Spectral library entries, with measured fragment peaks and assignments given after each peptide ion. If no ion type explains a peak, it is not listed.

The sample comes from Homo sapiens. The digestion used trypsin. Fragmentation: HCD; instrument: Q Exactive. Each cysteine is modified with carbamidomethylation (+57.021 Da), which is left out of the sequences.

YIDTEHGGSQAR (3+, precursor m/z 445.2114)
pic 217.0816 intensité 3.5 int. DT
pic 246.1550 intensité 2.3 y2
pic 249.0996 intensité 4.5 int. EH-H2O
pic 249.1594 intensité 50.9 a2
pic 267.1089 intensité 5.8 int. EH
pic 277.1541 intensité 2.9 b2
pic 347.6736 intensité 1.7 y7-H2O²⁺
pic 356.6775 intensité 55.4 y7²⁺
pic 368.1530 intensité 2.8 int. TEH
pic 412.1933 intensité 7.9 y8-H2O²⁺
pic 421.1988 intensité 6.3 y8²⁺
pic 461.2473 intensité 3.1 y4
pic 462.7173 intensité 2.7 y9-H2O²⁺
pic 471.7224 intensité 15.9 y9²⁺
pic 483.1823 intensité 6.6 int. DTEH
pic 518.2677 intensité 17.8 y5
pic 520.2286 intensité 8.4 y10-H2O²⁺
pic 529.2359 intensité 52.0 y10²⁺
pic 558.2628 intensité 3.5 y6-NH3
pic 575.2891 intensité 100.0 y6
pic 576.7756 intensité 2.8 y11-H2O²⁺
pic 585.7778 intensité 20.5 y11²⁺
pic 695.3239 intensité 2.0 y7-NH3
pic 712.3469 intensité 38.7 y7
pic 841.3904 intensité 8.8 y8
pic 942.4347 intensité 3.2 y9
pic 1057.4674 intensité 2.6 y10
Confidence: 0.99